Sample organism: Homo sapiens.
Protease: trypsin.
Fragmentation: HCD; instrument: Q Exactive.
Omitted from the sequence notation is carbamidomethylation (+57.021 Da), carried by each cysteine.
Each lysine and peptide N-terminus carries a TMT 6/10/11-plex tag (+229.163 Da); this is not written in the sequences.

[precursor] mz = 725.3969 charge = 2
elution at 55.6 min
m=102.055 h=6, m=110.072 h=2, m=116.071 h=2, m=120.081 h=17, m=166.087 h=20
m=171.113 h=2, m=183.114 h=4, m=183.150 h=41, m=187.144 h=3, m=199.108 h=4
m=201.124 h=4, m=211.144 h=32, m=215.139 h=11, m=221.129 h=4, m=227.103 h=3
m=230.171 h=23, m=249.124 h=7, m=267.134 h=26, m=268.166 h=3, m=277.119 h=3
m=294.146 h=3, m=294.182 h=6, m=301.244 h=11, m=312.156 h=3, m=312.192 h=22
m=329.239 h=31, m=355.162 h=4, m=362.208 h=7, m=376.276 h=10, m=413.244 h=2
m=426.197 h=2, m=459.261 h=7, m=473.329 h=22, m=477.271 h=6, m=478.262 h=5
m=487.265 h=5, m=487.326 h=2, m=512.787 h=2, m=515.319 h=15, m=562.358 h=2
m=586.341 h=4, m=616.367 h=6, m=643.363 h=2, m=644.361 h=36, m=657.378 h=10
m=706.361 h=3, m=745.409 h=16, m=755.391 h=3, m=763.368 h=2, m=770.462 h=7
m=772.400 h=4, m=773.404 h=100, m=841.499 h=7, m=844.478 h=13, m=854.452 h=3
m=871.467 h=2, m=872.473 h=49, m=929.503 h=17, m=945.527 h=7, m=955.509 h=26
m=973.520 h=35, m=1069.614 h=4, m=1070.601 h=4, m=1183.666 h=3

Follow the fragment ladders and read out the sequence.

The neutral mass of the precursor (m/z 725.3969, 2+) is 1448.779 Da.

y ladder, starting at 19.018 for water plus a proton, read from the C-terminus:
y1 166.087: +147.069 = F
y2 267.134: +101.047 = T
y4 477.271: +210.137 = possibly L/I + P
End of the y ladder to MH+: 972.52 = a gap, not read here

The b series is read from the N-terminus and starts from a proton (1.007):
b1 329.239: +328.232 = V with the terminal +229.16
b2 515.319: +186.080 = W
b3 644.361: +129.042 = E
b4 773.404: +129.043 = E
b5 872.473: +99.069 = V
b6 973.520: +101.047 = T
b8 1183.666: +210.146 = possibly L/I + P
Beyond the last b ion, up to the whole peptide (MH+, less water): 248.11 = possibly F + T

Result: VWEEVT<gap 210.146>TF, incomplete where a mass is shown.

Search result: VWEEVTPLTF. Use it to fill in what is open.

Gap 210.146 -> PL (210.137)
Peptide mass: 1448.775 Da (calculated).

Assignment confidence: 99%
Explained peaks: 773.404 b4+, 872.473 b5+, 183.150 internal PL-CO, 644.361 b3+, 973.520 b6+, 211.144 internal PL, 329.239 b1+, 955.509 b6-H2O+, 267.134 y2+, 230.171 intact tag, 312.192 internal TPL, 166.087 y1+, 120.081 imm F, 745.409 a4+, 515.319 b2+, 844.478 a5+, 301.244 a1+, 215.139 internal LT, 945.527 a6+, 459.261 y4-H2O+, 249.124 y2-H2O+, 362.208 y3-H2O+, 294.182 internal TPL-H2O, 477.271 y4+, 616.367 a3+, 102.055 imm E, 201.124 internal VT, 183.114 internal VT-H2O, 199.108 internal TP, 187.144 internal LT-CO, 755.391 b4-H2O+, 1183.666 b8+, 171.113 internal TP-CO, 487.326 a2+